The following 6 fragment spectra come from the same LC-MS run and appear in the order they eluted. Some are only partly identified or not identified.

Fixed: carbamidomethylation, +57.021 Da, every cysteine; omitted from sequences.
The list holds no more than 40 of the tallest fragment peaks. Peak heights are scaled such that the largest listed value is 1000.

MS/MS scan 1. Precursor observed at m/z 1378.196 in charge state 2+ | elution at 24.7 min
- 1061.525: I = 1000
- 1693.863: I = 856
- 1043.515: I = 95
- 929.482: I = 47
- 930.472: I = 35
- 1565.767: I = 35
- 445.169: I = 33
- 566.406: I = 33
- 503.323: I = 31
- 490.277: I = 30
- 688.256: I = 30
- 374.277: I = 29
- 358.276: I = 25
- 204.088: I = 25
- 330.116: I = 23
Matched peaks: no ion series assigned
Suggested sequence: no confident match

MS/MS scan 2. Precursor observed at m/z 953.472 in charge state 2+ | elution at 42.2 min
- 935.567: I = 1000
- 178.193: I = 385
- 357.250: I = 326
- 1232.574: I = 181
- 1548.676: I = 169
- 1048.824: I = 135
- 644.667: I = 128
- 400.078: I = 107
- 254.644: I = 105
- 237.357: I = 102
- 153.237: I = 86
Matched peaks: no ion series assigned
Suggested sequence: no peptide assigned

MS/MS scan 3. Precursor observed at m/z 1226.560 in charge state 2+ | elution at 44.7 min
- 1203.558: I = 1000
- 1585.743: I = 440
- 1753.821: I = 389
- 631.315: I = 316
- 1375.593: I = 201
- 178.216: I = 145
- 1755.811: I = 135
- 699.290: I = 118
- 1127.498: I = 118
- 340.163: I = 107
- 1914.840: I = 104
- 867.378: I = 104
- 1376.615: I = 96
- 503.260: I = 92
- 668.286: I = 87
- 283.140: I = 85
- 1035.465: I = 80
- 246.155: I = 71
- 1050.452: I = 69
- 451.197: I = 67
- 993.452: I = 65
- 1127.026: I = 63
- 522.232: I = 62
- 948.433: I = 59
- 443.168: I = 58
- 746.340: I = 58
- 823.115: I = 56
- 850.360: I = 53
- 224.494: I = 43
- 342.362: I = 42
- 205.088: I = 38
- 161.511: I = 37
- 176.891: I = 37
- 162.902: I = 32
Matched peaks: 246.155 [y2]; 503.260 [y4]; 631.315 [y6]; 746.340 [y7]; 948.433 [y9]; 1035.465 [y10]; 1203.558 [y12]; 1375.593 [y14]; 1585.743 [y16]; 1753.821 [y18]; 1127.026 [y23++]; 699.290 [b7]; 867.378 [b9]; 522.232 [b6-NH3]; 850.360 [b9-NH3]; 283.140 [internal-QGP]; 340.163 [internal-QGPG]; 443.168 [internal-PGQC]
Suggested sequence: AQGPGQCPAPLGDPASTTDGAQEAR
P(correct): 90%

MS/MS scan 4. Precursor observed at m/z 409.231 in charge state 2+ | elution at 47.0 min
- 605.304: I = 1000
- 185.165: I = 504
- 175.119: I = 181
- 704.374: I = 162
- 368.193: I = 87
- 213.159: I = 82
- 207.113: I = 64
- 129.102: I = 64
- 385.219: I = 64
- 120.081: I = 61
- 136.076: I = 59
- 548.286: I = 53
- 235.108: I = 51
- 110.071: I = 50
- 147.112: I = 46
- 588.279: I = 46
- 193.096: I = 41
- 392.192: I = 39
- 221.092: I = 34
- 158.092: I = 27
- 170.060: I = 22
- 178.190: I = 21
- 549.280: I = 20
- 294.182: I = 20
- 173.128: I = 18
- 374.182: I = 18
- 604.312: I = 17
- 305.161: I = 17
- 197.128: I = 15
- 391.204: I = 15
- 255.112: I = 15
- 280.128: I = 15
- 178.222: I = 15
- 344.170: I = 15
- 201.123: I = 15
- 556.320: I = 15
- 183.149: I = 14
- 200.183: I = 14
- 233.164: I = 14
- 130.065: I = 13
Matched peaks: 175.119 [y1]; 385.219 [y3]; 548.286 [y4]; 605.304 [y5]; 704.374 [y6]; 213.159 [b2]; 158.092 [y1-NH3]; 255.112 [y2-NH3]; 368.193 [y3-NH3]; 588.279 [y5-NH3]; 185.165 [a2]; 193.096 [internal-GY-CO]; 221.092 [internal-GY]; 136.076 [immonium Y]
Suggested sequence: LVGYLD[Dehydrated]R
P(correct): 90%

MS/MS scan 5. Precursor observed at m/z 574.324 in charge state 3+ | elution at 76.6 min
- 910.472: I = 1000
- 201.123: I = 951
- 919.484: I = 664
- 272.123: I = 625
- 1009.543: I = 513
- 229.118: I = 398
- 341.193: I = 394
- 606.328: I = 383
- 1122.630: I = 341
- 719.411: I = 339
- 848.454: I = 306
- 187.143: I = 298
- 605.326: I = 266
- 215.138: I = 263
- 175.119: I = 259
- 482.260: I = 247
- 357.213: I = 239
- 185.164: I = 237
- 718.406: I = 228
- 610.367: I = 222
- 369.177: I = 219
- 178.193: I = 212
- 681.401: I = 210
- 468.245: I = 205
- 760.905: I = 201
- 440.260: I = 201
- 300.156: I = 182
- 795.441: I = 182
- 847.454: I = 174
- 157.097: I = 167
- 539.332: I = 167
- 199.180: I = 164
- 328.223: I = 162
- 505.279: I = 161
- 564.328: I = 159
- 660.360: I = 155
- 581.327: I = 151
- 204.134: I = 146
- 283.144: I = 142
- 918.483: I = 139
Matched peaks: 204.134 [y2]; 341.193 [y3]; 440.260 [y4]; 539.332 [y5]; 610.367 [y6]; 681.401 [y7]; 795.441 [y8]; 910.472 [y9]; 1009.543 [y10]; 505.279 [y10++]; 1122.630 [y11]; 157.097 [b2]; 272.123 [b3]; 660.360 [y13-NH3++]; 468.245 [b5-H2O]; 581.327 [b6-H2O]; 187.143 [internal-IT-CO]; 201.123 [internal-DI-CO]; 215.138 [internal-IT]; 229.118 [internal-DI]; 328.223 [internal-ITI]
Suggested sequence: VGDITILVN[Deamidated]NAAVVHGK
P(correct): 90%
Runners-up: VGDITILVNN[Deamidated]AAVVHGK - 5%

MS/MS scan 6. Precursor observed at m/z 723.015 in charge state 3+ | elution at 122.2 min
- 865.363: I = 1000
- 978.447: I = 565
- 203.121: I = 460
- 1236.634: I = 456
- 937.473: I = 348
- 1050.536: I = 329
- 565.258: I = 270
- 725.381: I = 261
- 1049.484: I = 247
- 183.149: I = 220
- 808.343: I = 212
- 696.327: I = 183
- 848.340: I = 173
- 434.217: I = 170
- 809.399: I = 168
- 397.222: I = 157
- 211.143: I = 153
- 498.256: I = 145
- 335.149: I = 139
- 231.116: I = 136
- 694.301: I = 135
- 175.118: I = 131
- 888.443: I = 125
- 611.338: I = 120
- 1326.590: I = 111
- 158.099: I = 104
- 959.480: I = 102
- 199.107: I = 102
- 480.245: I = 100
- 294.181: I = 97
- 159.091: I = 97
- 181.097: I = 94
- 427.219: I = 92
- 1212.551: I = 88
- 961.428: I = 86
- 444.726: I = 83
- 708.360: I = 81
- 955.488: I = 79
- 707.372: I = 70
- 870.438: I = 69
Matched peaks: 175.118 [y1]; 335.149 [y2]; 434.217 [y3]; 565.258 [y4]; 694.301 [y5]; 808.343 [y6]; 865.363 [y7]; 978.447 [y8]; 1049.484 [y9]; 1212.551 [y10]; 1326.590 [y11]; 231.116 [b2]; 955.488 [b9]; 848.340 [y7-NH3]; 961.428 [y8-NH3]; 937.473 [b9-H2O]; 203.121 [a2]; 181.097 [internal-PT-H2O]; 199.107 [internal-PT]; 427.219 [internal-PTIN[Deamidated]]; 498.256 [internal-PTIN[Deamidated]A]; 611.338 [internal-PTIN[Deamidated]AI]
Suggested sequence: MVPTIN[Deamidated]AINYALGNEMVCR
P(correct): 85%
Runners-up: MVPTINAIN[Deamidated]YALGNEMVCR - 5%

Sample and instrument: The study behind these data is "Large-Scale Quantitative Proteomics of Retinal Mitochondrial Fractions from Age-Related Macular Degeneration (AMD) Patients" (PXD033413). The sample analysed here came from Homo sapiens. Sample details: material: retinal pigment epithelium, organelle-enriched fraction; clinical group: no AMD (Minnesota Grading System stage 1). The proteins had been digested by trypsin. Data acquired on Orbitrap Fusion Lumos.